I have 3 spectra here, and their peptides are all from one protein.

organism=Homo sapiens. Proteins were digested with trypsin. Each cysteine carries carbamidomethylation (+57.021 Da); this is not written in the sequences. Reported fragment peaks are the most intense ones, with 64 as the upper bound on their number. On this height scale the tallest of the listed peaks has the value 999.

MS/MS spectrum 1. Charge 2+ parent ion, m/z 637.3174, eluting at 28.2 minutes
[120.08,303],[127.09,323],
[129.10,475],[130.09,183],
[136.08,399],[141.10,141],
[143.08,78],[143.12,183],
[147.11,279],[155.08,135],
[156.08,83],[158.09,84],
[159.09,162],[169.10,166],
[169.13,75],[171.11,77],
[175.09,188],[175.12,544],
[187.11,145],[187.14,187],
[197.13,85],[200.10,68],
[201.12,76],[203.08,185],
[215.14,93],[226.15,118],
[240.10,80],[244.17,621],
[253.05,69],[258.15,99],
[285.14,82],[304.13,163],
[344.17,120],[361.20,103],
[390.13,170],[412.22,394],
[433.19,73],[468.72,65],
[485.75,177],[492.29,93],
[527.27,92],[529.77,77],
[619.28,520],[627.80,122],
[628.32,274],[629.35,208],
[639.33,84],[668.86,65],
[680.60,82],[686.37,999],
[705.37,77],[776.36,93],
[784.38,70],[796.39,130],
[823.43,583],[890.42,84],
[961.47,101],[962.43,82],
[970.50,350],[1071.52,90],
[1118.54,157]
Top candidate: AMTFHGHGFLR (confidence 99%)
Annotation: y6 = 686.37 | y7 = 823.43 | y1 = 175.12 | y7++ = 412.22 | y8 = 970.50 | immonium F = 120.08 | precursor-H2O++ = 628.32 | y5 = 629.35 | a2 = 175.09 | b2 = 203.08 | y8++ = 485.75 | b3 = 304.13 | y4 = 492.29 | y9-H2O++ = 527.27 | y1-NH3 = 158.09 | internal FH = 285.14 | b4-H2O = 433.19

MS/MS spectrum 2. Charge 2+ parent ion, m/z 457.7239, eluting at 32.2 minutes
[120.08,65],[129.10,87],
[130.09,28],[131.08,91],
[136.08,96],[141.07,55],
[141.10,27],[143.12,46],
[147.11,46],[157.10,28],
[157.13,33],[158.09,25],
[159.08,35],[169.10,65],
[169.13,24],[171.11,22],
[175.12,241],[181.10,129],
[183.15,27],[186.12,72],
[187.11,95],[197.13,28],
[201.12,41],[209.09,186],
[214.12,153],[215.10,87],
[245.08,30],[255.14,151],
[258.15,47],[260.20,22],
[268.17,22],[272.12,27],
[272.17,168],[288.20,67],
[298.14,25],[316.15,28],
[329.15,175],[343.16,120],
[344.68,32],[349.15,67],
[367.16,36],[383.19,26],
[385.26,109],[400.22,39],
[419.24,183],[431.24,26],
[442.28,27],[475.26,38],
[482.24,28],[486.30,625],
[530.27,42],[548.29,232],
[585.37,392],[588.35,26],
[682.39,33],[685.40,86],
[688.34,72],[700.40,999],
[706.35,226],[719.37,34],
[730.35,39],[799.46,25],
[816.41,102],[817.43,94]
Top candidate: [Gln->pyro-Glu]-QPGTEMLR (confidence 99%)
Annotation: y1 = 175.12 | y4 = 548.29 | y6 = 706.35 | b2 = 209.09 | y3 = 419.24 | a2 = 181.10 | y6-H2O = 688.34 | y2 = 288.20 | b4-H2O = 349.15 | y4-H2O = 530.27 | b4 = 367.16 | y6-H2O++ = 344.68 | y1-NH3 = 158.09
Another precursor seems to contribute: GGVDVTLPR, 2+, precursor 457.26. Ions: b3 = 214.12 | y2 = 272.17 | b4 = 329.15 | y3 = 385.26 | y4 = 486.30 | y5 = 585.37 | y6 = 700.40

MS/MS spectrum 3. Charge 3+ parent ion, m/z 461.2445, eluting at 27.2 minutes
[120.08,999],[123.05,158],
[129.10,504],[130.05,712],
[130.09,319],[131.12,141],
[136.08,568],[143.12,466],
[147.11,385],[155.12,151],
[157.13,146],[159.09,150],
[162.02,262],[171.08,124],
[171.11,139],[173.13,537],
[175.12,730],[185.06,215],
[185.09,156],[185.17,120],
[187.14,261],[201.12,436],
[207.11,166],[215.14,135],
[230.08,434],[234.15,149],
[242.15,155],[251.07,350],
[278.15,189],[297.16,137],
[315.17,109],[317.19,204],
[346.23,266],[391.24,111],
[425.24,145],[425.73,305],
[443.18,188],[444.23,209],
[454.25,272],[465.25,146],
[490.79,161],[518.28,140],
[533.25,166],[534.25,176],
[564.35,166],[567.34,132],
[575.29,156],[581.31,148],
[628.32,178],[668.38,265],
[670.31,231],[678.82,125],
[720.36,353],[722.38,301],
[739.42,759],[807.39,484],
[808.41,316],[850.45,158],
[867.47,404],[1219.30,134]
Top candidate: DNATLQATLHAAR (confidence 99%)
Annotation: y7 = 739.42 | y1 = 175.12 | b2 = 230.08 | y8 = 867.47 | y8-NH3++ = 425.73 | y7-NH3 = 722.38 | y4 = 454.25 | y6 = 668.38 | y3 = 317.19 | y9++ = 490.79 | y8-NH3 = 850.45 | y8-H2O++ = 425.24 | y5 = 567.34

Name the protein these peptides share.
Laminin subunit alpha-5 (LAMA5, O15230).